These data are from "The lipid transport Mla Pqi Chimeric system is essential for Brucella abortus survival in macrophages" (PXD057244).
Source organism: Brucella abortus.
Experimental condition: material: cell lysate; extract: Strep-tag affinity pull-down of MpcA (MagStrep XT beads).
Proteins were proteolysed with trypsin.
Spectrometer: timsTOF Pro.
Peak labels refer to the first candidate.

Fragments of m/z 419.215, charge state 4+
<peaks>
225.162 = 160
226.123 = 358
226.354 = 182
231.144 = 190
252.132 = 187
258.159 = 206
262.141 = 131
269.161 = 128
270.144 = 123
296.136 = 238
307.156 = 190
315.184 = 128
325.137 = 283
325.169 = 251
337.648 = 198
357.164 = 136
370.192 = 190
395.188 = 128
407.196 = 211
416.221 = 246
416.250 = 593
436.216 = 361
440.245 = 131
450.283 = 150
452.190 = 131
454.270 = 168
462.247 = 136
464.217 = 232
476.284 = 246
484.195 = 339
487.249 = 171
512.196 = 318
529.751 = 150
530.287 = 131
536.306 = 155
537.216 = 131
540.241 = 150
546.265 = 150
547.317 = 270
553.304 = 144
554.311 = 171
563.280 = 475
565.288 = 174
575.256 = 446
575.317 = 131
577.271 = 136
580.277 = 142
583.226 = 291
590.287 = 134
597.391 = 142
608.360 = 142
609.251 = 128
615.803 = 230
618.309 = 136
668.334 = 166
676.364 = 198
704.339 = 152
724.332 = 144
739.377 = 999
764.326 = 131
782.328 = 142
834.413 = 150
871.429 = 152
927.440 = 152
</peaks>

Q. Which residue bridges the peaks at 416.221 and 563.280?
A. A residue mass of 147.068, that of phenylalanine (F), matches the observed gap of 147.059.

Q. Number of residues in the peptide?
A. The peptide is 16 residues long.

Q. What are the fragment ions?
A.
* 416.250 = y4
* 553.304 = y5
* 668.334 = y6
* 739.377 = y7
* 370.192 = y7++
* 927.440 = y9
* 464.217 = y9++
* 416.221 = b4
* 563.280 = b5
* 676.364 = b6
* 546.265 = b5-NH3
* 252.132 = PAT-H2O internal
* 270.144 = PAT internal

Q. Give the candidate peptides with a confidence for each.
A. {"TADKFIAGMADHPATK": "99%"}

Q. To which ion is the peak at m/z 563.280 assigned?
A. m/z 563.280 is assigned as b5, that is, the first 5 residues (TADKF), charge 1+.

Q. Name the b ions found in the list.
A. b4, b5 and b6.

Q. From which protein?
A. UPF0173 metal-dependent hydrolase BruAb2_0628 (BruAb2_0628, Q577Z5), residues 208 to 223.